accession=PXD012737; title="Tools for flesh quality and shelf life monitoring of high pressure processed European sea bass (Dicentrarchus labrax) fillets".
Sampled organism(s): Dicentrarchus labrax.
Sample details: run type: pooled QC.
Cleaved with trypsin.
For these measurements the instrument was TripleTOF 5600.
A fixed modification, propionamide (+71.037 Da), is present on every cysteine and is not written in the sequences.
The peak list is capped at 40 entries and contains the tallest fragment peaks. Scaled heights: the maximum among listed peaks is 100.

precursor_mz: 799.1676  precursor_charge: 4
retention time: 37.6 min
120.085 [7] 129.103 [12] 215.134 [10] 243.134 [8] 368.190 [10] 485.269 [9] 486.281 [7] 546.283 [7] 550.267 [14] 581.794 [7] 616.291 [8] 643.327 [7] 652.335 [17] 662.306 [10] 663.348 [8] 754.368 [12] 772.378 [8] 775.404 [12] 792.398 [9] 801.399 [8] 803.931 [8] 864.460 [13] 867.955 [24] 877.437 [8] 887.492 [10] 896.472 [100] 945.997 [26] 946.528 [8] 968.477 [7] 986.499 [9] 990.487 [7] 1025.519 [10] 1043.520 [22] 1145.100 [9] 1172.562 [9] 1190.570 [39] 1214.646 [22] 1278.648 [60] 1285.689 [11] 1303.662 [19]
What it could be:
1. ELASQKDVDGFLVGGASLKPEFIEIM[Oxidation]NAKA 90%
Share of listed intensity explained: 70%
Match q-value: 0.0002
From protein: Triosephosphate isomerase (tpi1b, A0A8P4KHR7)
Assignments: {"b2": 243.134, "y5": 550.267, "b12-H2O++": 643.327, "b12++": 652.335, "y6": 663.348, "b7-H2O": 754.368, "b7": 772.378, "y7": 792.398, "y14++": 803.931, "y16++": 867.955, "y17++": 896.472, "y18++": 945.997, "b9-H2O": 968.477, "b10": 1043.520, "b22++": 1145.100, "b11-H2O": 1172.562, "b11": 1190.570, "y11-CH4SO": 1214.646, "y11": 1278.648, "b12": 1303.662}